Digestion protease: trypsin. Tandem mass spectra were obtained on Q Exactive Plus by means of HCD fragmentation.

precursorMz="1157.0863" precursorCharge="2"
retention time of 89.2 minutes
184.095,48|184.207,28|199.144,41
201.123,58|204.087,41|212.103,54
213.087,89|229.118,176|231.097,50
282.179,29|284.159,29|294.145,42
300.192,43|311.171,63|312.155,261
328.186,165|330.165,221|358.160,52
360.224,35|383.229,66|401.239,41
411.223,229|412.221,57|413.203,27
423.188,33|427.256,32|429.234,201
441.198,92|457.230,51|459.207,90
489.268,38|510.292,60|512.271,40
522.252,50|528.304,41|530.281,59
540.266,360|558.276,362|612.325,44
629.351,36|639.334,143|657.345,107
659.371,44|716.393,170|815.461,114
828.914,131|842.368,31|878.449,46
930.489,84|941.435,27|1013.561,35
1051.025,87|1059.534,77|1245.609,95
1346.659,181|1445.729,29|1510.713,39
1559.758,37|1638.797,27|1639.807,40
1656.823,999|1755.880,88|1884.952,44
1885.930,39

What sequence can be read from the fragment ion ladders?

The precursor's neutral mass is 2312.158 Da, given m/z 1157.0863 and charge 2+.

y ladder as read from the C-terminus, with water plus a proton (19.018) as the base:
y 360.224: +341.206 = an open gap
y 489.268: +129.044 = E
y 659.371: +170.103 = tentatively A + V, or G + L/I, order unknown
y 716.393: +57.022 = G
y 815.461: +99.068 = V
y 930.489: +115.028 = D
y 1059.534: +129.045 = E
y 1245.609: +186.075 = W
y 1346.659: +101.050 = T
y 1445.729: +99.070 = V
y 1559.758: +114.029 = N
y 1656.823: +97.065 = P
y 1755.880: +99.057 = V
Difference between MH+ and the last y ion: 557.29 = an open gap

With a proton (1.007) as the starting point, the b ladder from the N-terminus reads:
b2 231.097: +230.090 = tentatively E + T, or M + V, order unknown
b3 330.165: +99.068 = V
b4 429.234: +99.069 = V
b5 558.276: +129.042 = E
b6 657.345: +99.069 = V

Sequence with mass gaps: <gap 230.090>VVEVPNVTWEDVG<gap 170.103>E<gap 341.206>.

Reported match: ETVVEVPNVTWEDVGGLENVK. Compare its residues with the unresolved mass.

230.090 Da is ET, whose residues add up to 230.090.
170.103 Da is GL, whose residues add up to 170.106.
341.206 Da is NVK, whose residues add up to 341.206.
Its calculated mass is 2312.154 Da, and the precursor gives 2312.158.

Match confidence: secure, 99%
Ions assigned:
mz,ion
199.14,internal-VV
201.12,internal-TV
212.10,internal-PN
213.09,b2-H2O
229.12,internal-VE
231.10,b2
282.18,internal-TVV-H2O
300.19,internal-TVV
311.17,internal-VPN
312.16,b3-H2O
328.19,internal-VVE
330.17,b3
360.22,y3
401.24,a4
411.22,b4-H2O
412.22,internal-PNVT
427.26,internal-VVEV
429.23,b4
489.27,y4
530.28,a5
540.27,b5-H2O
558.28,b5
629.35,a6
639.33,b6-H2O
657.35,b6
659.37,y6
716.39,y7
815.46,y8
828.91,y15(2+)
878.45,y16(2+)
930.49,y9
1059.53,y10
1245.61,y11
1346.66,y12
1445.73,y13
1559.76,y14
1638.80,y15-H2O
1639.81,y15-NH3
1656.82,y15
1755.88,y16